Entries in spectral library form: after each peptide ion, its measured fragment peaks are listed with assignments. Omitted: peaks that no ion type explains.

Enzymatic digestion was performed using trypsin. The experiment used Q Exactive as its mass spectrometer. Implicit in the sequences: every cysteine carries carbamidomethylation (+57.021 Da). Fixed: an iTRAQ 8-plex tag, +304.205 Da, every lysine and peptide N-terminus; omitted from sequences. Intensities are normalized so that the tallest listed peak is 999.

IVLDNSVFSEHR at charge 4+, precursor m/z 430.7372
	102.055|51 [E immonium]
	110.071|404 [H immonium]
	175.119|460 [y_1]
	295.150|62 [y_2-17]
	299.098|262 [internal DNS-18]
	312.177|493 [y_2]
	317.106|78 [internal DNS]
	338.164|52 [y_5^2+]
	390.297|156 [a_1]
	418.292|999 [b_1]
	441.219|124 [y_3]
	517.361|269 [b_2]
	528.252|365 [y_4]
	675.319|782 [y_5]
	774.384|143 [y_6]
	861.418|173 [y_7]
	1090.474|50 [y_9]
Confidence: very strong

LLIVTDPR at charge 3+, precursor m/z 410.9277
	112.087|22 [R-17 immonium]
	158.093|27 [y_1-17]
	175.119|246 [y_1]
	254.161|28 [y_2-18]
	255.144|83 [y_2-17]
	272.171|999 [y_2]
	305.209|58 [cleaved tag]
	390.297|52 [a_1]
	418.292|418 [b_1]
	488.246|24 [y_4]
	503.384|38 [a_2]
	531.376|218 [b_2]
	587.315|39 [y_5]
	644.460|34 [b_3]
	700.395|20 [y_6]
Confidence: very strong

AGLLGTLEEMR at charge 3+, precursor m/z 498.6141
	102.055|67 [E immonium]
	104.053|141 [M immonium]
	158.092|154 [y_1-17]
	175.119|322 [y_1]
	187.144|112 [internal TL-28]
	215.140|88 [internal TL]
	243.134|67 [internal LE]
	259.092|94 [internal EE]
	289.133|66 [y_2-17]
	305.211|102 [cleaved tag]
	306.159|280 [y_2]
	376.249|376 [b_1]
	405.276|33 [a_2]
	433.270|999 [b_2]
	435.204|172 [y_3]
	518.359|317 [a_3]
	546.354|553 [b_3]
	564.243|280 [y_4]
	659.439|71 [b_4]
	677.323|137 [y_5]
	716.457|32 [b_5]
	778.376|89 [y_6]
	817.383|128 [y_7-18]
	835.395|283 [y_7]
	930.476|36 [y_8-18]
Confidence: very strong

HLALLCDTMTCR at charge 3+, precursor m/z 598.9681
	104.053|154 [M immonium]
	110.071|999 [H immonium]
	133.043|138 [C(cam) immonium]
	158.092|63 [y_1-17]
	175.118|367 [y_1]
	221.636|559 [b_1^2+]
	278.179|373 [b_2^2+]
	305.208|242 [cleaved tag]
	313.696|506 [b_3^2+]
	318.121|142 [y_2-17]
	414.273|138 [a_1]
	419.167|64 [y_3-17]
	442.264|638 [b_1]
	555.351|49 [b_2]
	626.381|70 [b_3]
	668.280|296 [y_5]
	783.317|131 [y_6]
	943.339|234 [y_7]
	1056.411|66 [y_8]
Confidence: very strong

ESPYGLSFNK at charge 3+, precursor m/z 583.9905
	136.076|397 [Y immonium]
	305.209|451 [cleaved tag]
	434.251|790 [b_1]
	451.315|999 [y_1]
	493.288|107 [a_2]
	503.274|499 [b_2-18]
	521.284|996 [b_2]
	548.332|133 [y_2-17]
	565.358|647 [y_2]
	712.422|229 [y_3]
	753.404|122 [a_4]
	781.398|221 [b_4]
	799.456|237 [y_4]
	838.422|893 [b_5]
	923.501|105 [a_6]
	951.508|159 [b_6]
	1020.525|199 [b_7-18]
Confidence: very strong